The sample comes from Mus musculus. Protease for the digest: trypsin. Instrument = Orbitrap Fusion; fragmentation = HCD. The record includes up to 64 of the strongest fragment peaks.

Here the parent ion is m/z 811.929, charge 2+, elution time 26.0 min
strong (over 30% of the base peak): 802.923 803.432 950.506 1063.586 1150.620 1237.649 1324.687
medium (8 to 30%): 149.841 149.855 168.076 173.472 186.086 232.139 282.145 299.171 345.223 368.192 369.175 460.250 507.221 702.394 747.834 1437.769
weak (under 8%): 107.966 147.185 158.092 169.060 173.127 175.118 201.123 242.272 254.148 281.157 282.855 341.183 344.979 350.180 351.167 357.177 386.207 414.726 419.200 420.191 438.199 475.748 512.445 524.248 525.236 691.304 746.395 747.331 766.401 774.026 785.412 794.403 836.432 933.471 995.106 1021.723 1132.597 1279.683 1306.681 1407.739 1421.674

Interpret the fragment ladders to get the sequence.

Precursor m/z 811.929 at 2+ works out to 1621.843 Da neutral mass.

Reading the y ions from the C-terminus, with water plus a proton (19.018) as the start:
y1 175.118: +156.100 = R
y2 232.139: +57.021 = G
y3 345.223: +113.084 = L/I
y4 460.250: +115.027 = D
y(n) 702.394: +242.144 = a gap that fits E + L/I, or K + N (order open)
y(n) 803.432: +101.038 = T
y(n) 950.506: +147.074 = F
y(n) 1063.586: +113.080 = L/I
y(n) 1150.620: +87.034 = S
y(n) 1237.649: +87.029 = S
y(n) 1324.687: +87.038 = S
y(n) 1437.769: +113.082 = L/I
MH+ minus the last y ion: 185.08 = a gap that fits A + N, or G + Q (order open)

Reading from the N-terminal end, the b series starts at a proton (1.007):
b2 186.086: +185.079 = a gap that fits A + N, or G + Q (order open)
b3 299.171: +113.085 = L/I
b4 386.207: +87.036 = S

Together the steps give (185.079 Da)LSSSLFT(242.144 Da)DLGR, with each open stretch written as its mass. L = Leu or Ile.

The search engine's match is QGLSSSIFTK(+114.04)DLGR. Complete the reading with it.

185.079: QG, 185.080 by calculation
242.144: K(+114.04), 242.138 by calculation
Total: 1621.842 Da calculated, 1621.843 Da from the precursor.

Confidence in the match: 0.99
Marked peaks: 175.118 -> y1, 232.139 -> y2, 345.223 -> y3, 460.250 -> y4, 702.394 -> y5, 803.432 -> y6, 950.506 -> y7, 475.748 -> y7 2+, 1063.586 -> y8, 1150.620 -> y9, 1237.649 -> y10, 1324.687 -> y11, 1437.769 -> y12, 186.086 -> b2, 299.171 -> b3, 386.207 -> b4, 785.412 -> y6-H2O, 933.471 -> y7-NH3, 1132.597 -> y9-H2O, 1306.681 -> y11-H2O, 168.076 -> b2-H2O, 169.060 -> b2-NH3, 281.157 -> b3-H2O, 282.145 -> b3-NH3, 368.192 -> b4-H2O, 369.175 -> b4-NH3, 158.092 -> a2, 802.923 -> prec-H2O 2+, 173.127 -> LS-CO internal, 201.123 -> LS internal